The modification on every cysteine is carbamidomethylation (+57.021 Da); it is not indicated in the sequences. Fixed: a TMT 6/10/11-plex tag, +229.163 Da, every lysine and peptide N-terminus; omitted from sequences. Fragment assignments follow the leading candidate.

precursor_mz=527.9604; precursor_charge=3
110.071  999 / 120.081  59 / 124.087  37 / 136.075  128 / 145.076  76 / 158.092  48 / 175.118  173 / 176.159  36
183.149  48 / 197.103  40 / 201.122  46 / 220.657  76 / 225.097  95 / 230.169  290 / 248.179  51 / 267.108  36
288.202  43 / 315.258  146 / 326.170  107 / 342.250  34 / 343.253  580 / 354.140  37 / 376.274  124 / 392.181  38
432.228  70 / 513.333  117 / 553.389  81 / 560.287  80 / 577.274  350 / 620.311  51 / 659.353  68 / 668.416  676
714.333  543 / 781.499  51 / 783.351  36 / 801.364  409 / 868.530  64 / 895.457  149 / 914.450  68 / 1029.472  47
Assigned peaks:
175.12	y1 +R
288.20	y2 +I
577.27	y4 +EC
714.33	y5 +H
801.36	y6 +S
914.45	y7 +I
1029.47	y8 +D
620.31	y10^2+ +PL
343.25	b1 +I
553.39	b3 +PL
668.42	b4 +D
781.50	b5 +I
868.53	b6 +S
158.09	y1-17
783.35	y6-18
392.18	y6-18^2+
315.26	a1
197.10	int(SH-28)
201.12	int(IS)
225.10	int(SH)
267.11	int(HE)
326.17	int(PLD)
354.14	int(SHE)
110.07	imm. H
230.17	intact tag
Best hit: IPLDISHECIR
P(correct): 0.99
Molecular formula: C66[13C]4H117N18[15N]O20S
Cleavages seen: 8 of 10
Taxon: Nematostella vectensis
Order taken from the database: P2-L3, E8-C9

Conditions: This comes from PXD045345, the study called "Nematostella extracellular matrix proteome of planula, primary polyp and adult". Sample species: Nematostella vectensis. Conditions of this sample: material: decellularized mesoglea (extracellular matrix). The protein sample was treated with trypsin for digestion. Instrument | Q Exactive.